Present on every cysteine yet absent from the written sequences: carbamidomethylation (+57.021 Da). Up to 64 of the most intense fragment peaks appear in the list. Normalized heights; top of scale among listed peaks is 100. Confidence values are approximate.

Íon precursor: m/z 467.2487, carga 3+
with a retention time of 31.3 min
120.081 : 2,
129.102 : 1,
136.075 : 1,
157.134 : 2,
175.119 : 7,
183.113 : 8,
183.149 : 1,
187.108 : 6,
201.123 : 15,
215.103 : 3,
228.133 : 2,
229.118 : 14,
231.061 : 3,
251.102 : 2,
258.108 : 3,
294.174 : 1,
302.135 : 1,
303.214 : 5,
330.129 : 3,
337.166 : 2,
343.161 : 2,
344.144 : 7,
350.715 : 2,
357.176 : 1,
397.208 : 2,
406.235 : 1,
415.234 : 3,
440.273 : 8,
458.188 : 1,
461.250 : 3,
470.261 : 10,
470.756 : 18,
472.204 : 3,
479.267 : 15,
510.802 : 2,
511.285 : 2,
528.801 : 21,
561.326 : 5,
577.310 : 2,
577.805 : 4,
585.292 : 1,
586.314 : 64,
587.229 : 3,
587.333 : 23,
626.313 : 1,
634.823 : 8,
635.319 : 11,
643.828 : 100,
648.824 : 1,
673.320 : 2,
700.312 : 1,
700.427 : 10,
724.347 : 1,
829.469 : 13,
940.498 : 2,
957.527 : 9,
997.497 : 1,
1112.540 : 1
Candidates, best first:
* LDDVQEIFHKR | 0.99
PTMs: none; Molecular formula: C62H98N18O19; Monoisotopic mass: 1398.7256 Da; Matched intensity: 85%; Cleavages seen: 10 of 10; Precursor neutral mass: 1398.724 Da; Stretches of unproven order: none
Peak annotations: 175.12 -> y1, 303.21 -> y2, 440.27 -> y3, 294.17 -> y4 2+, 700.43 -> y5, 350.72 -> y5 2+, 829.47 -> y6, 415.23 -> y6 2+, 957.53 -> y7, 479.27 -> y7 2+, 528.80 -> y8 2+, 586.31 -> y9 2+, 643.83 -> y10 2+, 229.12 -> b2, 344.14 -> b3, 700.31 -> b6, 406.24 -> y6-H2O 2+, 940.50 -> y7-NH3, 470.26 -> y7-H2O 2+, 470.76 -> y7-NH3 2+, 577.31 -> y9-H2O 2+, 577.81 -> y9-NH3 2+, 634.82 -> y10-H2O 2+, 635.32 -> y10-NH3 2+, 201.12 -> a2, 461.25 -> precursor-H2O 3+, 187.11 -> internal-DV-CO, 215.10 -> internal-DV, 228.13 -> internal-VQ, 231.06 -> internal-DD, 258.11 -> internal-QE, 330.13 -> internal-DDV, 343.16 -> internal-DVQ, 357.18 -> internal-VQE, 458.19 -> internal-DDVQ, 472.20 -> internal-DVQE, 120.08 -> Imm-F

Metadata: Spectra were acquired by HCD fragmentation. Origin: chemical peptide synthesis.